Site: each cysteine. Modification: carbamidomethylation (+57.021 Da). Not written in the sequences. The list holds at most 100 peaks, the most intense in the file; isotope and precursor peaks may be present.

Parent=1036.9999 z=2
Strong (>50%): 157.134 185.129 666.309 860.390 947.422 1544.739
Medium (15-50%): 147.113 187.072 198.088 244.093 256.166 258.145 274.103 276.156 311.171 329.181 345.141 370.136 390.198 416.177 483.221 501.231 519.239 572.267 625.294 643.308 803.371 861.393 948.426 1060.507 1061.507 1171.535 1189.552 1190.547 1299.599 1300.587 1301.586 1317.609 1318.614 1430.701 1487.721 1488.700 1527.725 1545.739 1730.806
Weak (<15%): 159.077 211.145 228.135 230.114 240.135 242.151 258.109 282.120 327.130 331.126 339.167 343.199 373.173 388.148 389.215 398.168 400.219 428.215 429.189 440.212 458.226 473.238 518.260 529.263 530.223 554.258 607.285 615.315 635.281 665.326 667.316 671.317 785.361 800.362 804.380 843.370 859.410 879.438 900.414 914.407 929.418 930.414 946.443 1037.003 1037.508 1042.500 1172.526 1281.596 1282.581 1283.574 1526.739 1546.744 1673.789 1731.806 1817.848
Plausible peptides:
  LAASGEGGLQELSGHFENQ(deam)K | 98%
Modified residues: deamidation on Q19 | Monoisotopic mass: 2071.9811 Da | Explained intensity: 77% | Backbone bonds with an ion: 18 of 19 | From protein: Drebrin (DBN1, Q16643) | Residues: 43-62 | Protein's organism: Homo sapiens
Annotation: 147.113 y1, 157.134 a2, 159.077 internal-AS, 185.129 b2, 187.072 internal-GE, 228.135 internal-GGL, 230.114 internal-AAS, 242.151 internal-LQ, 244.093 internal-EN, 256.166 b3, 258.109 internal-QE, 258.145 y2-18, 274.103 internal-SGE, 276.156 y2, 282.120 internal-SGH, 331.126 internal-SGEG, 343.199 b4, 345.141 internal-ASGE, 373.173 y3-17, 390.198 y3, 400.219 b5, 428.215 internal-GLQE, 429.189 internal-SGHF, 458.226 internal-QELS, 501.231 y4-18, 519.239 y4, 529.263 b6, 615.315 a8, 625.294 b8-18, 643.308 b8, 666.309 y5, 667.316 y5 iso1, 785.361 y6-18, 803.371 y6, 804.380 y6 iso1, 843.370 y7-17, 860.390 y7, 861.393 y7 iso1, 900.414 y17-18^2, 929.418 y8-18, 947.422 y8, 948.426 y8 iso1, 1037.003 precursor^2, 1037.508 precursor^2 iso1, 1042.500 y9-18, 1060.507 y9, 1061.507 y9 iso1, 1171.535 y10-18, 1189.552 y10, 1190.547 y10 iso1, 1299.599 y11-18, 1300.587 y11-17, 1301.586 y11-17 iso1, 1317.609 y11, 1318.614 y11 iso1, 1430.701 y12, 1487.721 y13, 1526.739 y14-18, 1527.725 y14-17, 1544.739 y14, 1545.739 y14 iso1, 1546.744 y14 iso2, 1673.789 y15, 1730.806 y16, 1731.806 y16 iso1, 1817.848 y17

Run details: Sample origin: Homo sapiens. Conditions of this sample: clinical group: histologically normal; time: fetal; material: brain; extract: basic reversed-phase peptide fractionation; method: basic reversed-phase fractionation, LTQ Orbitrap Elite; fraction: 05. Enzyme: trypsin. The technique used to fragment the peptides was HCD.